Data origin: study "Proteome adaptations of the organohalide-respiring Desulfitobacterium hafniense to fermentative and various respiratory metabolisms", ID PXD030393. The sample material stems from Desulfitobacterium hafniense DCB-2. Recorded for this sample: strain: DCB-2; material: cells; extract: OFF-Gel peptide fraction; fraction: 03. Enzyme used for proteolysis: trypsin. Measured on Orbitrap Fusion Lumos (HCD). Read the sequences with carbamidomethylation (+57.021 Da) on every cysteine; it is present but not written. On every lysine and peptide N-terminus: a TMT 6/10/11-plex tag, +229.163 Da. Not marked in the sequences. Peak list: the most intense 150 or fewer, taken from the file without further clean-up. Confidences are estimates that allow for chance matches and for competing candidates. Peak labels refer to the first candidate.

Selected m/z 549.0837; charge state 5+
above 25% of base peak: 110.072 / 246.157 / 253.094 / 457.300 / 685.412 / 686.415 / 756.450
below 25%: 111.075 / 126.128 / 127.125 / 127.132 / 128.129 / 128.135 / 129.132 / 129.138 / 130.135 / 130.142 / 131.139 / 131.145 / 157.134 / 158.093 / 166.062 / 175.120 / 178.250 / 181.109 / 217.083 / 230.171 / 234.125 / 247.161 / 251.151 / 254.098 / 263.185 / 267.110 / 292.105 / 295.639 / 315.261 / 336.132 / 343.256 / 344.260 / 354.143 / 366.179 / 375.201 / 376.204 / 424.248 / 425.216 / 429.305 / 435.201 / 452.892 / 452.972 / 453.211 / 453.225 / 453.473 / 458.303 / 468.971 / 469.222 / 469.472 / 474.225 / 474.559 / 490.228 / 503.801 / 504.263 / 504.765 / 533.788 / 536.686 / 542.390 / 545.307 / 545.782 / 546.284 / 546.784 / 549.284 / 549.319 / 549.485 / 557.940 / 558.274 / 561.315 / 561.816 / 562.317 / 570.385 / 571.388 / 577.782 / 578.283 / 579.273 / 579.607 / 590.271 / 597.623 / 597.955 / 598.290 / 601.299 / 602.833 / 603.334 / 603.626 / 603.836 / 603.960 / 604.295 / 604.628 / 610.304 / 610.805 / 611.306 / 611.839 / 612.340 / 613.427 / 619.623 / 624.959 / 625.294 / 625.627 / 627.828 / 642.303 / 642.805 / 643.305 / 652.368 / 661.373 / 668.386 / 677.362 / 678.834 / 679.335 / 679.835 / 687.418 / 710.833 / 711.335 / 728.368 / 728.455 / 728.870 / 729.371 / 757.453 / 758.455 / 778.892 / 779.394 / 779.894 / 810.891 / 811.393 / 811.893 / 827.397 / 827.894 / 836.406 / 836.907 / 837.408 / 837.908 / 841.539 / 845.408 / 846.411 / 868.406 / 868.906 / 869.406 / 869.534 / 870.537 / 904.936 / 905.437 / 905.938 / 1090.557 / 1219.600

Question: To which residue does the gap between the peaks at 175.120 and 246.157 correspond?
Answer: Measured gap 71.037 versus residue mass 71.037: a match to alanine (A).

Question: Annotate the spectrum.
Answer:
110.072  H immonium
111.075  H immonium iso1
126.128  reporter
127.125  reporter
127.132  reporter
128.129  reporter
128.135  reporter
129.132  reporter
129.138  reporter
130.135  reporter
130.142  reporter
131.139  reporter
131.145  reporter
158.093  y1-NH3
175.120  y1
217.083  int(DT)
230.171  whole tag
246.157  y2
247.161  y2 iso1
251.151  int(IH)
253.094  int(HD)
254.098  int(HD) iso1
267.110  int(HE)
315.261  a1
336.132  int(HDT-H2O)
343.256  b1
344.260  b1 iso1
354.143  int(HDT)
366.179  int(IHD)
375.201  y3
376.204  y3 iso1
424.248  y5++
429.305  a2
453.211  int(HDTV)
457.300  b2
458.303  b2 iso1
474.225  y9+++
474.559  y9+++ iso1
490.228  y4
503.801  b7++
504.263  y6++
504.765  y6++ iso1
542.390  a3
545.782  y7-CH4SO++
546.284  y7-CH4SO++ iso1
546.784  y7-CH4SO++ iso2
561.315  b8++
561.816  b8++ iso1
562.317  b8++ iso2
570.385  b3
571.388  b3 iso1
577.782  y7++
578.283  y7++ iso1
579.273  y12+++
579.607  y12+++ iso1
602.833  b9-H2O++
603.334  b9-H2O++ iso1
603.836  b9-H2O++ iso2
610.304  y8-CH4SO++
610.805  y8-CH4SO++ iso1
611.306  y8-CH4SO++ iso2
611.839  b9++
612.340  b9++ iso1
624.959  y13+++
625.294  y13+++ iso1
625.627  y13+++ iso2
642.303  y8++
642.805  y8++ iso1
643.305  y8++ iso2
652.368  b10-H2O++
661.373  b10++
668.386  b4-NH3
678.834  y9-CH4SO++
679.335  y9-CH4SO++ iso1
679.835  y9-CH4SO++ iso2
685.412  b4
686.415  b4 iso1
687.418  b4 iso2
710.833  y9++
711.335  y9++ iso1
728.455  a5
756.450  b5
757.453  b5 iso1
758.455  b5 iso2
778.892  y11-CH4SO++
779.394  y11-CH4SO++ iso1
779.894  y11-CH4SO++ iso2
810.891  y11++
811.393  y11++ iso1
811.893  y11++ iso2
836.406  y12-CH4SO++
836.907  y12-CH4SO++ iso1
837.408  y12-CH4SO++ iso2
837.908  y12-CH4SO++ iso3
841.539  a6
868.406  y12++
868.906  y12++ iso1
869.406  y12++ iso2
869.534  b6
870.537  b6 iso1
1090.557  y7-CH4SO
1219.600  y8-CH4SO

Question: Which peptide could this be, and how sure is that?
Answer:
1) LNLDAIHDTVHEM[Oxidation]CKDEAR, probability 99%

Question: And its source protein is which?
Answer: Rubrerythrin (Dhaf_4567, B8FWS0), residues 149 to 167.

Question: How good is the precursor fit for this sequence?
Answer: The expected m/z is 549.0808, making the error +5.2 ppm.